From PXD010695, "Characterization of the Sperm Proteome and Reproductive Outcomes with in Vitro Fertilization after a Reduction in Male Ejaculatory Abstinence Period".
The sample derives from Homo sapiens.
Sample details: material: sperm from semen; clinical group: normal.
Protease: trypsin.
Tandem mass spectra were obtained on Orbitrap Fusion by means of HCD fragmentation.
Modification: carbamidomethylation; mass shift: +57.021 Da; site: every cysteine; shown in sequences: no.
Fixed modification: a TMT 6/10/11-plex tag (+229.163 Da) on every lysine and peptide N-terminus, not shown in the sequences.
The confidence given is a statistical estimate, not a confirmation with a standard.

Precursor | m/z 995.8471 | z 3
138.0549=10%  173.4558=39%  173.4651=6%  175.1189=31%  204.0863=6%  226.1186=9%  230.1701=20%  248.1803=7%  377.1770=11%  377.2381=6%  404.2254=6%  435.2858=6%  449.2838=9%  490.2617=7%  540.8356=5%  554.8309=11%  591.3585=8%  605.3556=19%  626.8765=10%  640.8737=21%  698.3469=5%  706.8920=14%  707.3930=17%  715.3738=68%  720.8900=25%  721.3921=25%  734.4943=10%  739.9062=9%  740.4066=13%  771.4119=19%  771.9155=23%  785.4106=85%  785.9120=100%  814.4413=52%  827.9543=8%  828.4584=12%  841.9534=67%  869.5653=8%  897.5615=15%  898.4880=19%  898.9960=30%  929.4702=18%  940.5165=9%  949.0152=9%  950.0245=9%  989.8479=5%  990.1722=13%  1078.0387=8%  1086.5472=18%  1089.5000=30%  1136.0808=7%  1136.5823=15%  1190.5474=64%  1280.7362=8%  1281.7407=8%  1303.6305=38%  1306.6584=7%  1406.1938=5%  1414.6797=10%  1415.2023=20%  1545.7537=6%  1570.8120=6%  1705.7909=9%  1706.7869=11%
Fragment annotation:
175.1189: y1
226.1186: int(PQ)
230.1701: cleaved tag
377.1770: y3
377.2381: b1
449.2838: b3(2+)
490.2617: y4
554.8309: b5(2+)
605.3556: b6(2+)
640.8737: b7(2+)
698.3469: y6-NH3
715.3738: y6
720.8900: b8(2+)
721.3921: b8(2+) iso1
734.4943: b2
785.4106: b9(2+)
785.9120: b9(2+) iso1
814.4413: y7
841.9534: b10(2+)
869.5653: a3
897.5615: b3
898.4880: b11(2+)
898.9960: b11(2+) iso1
929.4702: y8
949.0152: b12(2+)
989.8479: precursor-H2O(3+)
990.1722: precursor-NH3(3+)
1078.0387: b14-NH3(2+)
1086.5472: b14(2+)
1089.5000: y9
1136.0808: b15(2+)
1136.5823: b15(2+) iso1
1190.5474: y10
1280.7362: b7
1281.7407: b7 iso1
1303.6305: y11
1545.7537: y13
1705.7909: y14
1706.7869: y14 iso1
Best hit: FKYPNTACELLTCDVPQISDR
ID confidence: near certain, 99%
Modified residues: only the fixed ones
Monoisotopic mass: 2984.5142 Da
Share of listed intensity explained: 76%
Bonds covered: 17 of 20
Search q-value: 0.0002
Source protein: Serine/threonine-protein phosphatase 6 regulatory subunit 2 (PPP6R2, O75170)
Protein positions: 75-95
Taxon: Homo sapiens